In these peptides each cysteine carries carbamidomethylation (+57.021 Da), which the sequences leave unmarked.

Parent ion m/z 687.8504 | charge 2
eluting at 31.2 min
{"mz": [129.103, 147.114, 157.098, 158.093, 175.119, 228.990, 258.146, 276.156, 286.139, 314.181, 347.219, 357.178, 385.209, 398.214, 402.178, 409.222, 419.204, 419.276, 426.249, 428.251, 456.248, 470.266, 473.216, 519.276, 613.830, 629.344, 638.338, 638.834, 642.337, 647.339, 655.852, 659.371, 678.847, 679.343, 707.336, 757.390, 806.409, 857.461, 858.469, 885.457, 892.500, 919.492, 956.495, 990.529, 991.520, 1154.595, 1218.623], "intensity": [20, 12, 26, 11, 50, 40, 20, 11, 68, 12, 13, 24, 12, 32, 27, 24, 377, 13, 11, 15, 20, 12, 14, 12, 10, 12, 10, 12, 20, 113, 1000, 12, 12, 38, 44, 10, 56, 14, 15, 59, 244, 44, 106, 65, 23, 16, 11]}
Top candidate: RFDPLQGAPM(+15.99)AR, 90%
Modifications: oxidation on M10
Monoisotopic mass: 1373.6874 Da
Precursor error: -0.8 ppm
Share of listed intensity explained: 71%
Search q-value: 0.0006
Precursor neutral mass: 1373.686 Da
Residues whose order the peaks leave open: R1-D3, P4-L5, G7-A8, P9-A11
Peak annotations: {"175.119": "y(1)", "956.495": "y(9)", "419.204": "b(3)", "629.344": "b(5)", "757.390": "b(6)", "885.457": "b(8)", "158.093": "y(1)-NH3", "426.249": "y(4)-CH4SO", "473.216": "y(4)-NH3", "892.500": "y(9)-CH4SO", "1154.595": "y(11)-CH4SO", "402.178": "b(3)-NH3", "857.461": "a(8)", "655.852": "precursor-CH4SO^2", "678.847": "precursor-H2O^2", "679.343": "precursor-NH3^2", "858.469": "a(8)+i"}
Apparently also in the isolation window: VGEVAIVGMKDEK, 2+, precursor 687.87. Ions: y(1) 147.114, b(2) 157.098, y(2) 276.156, b(3) 286.139, b(4) 385.209, b(5) 456.248, y(4) 519.276, y(6) 707.336, y(7) 806.409, y(8) 919.492, y(9) 990.529

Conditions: Protease used: trypsin. Spectra from Orbitrap Exploris 480, fragmentation method HCD.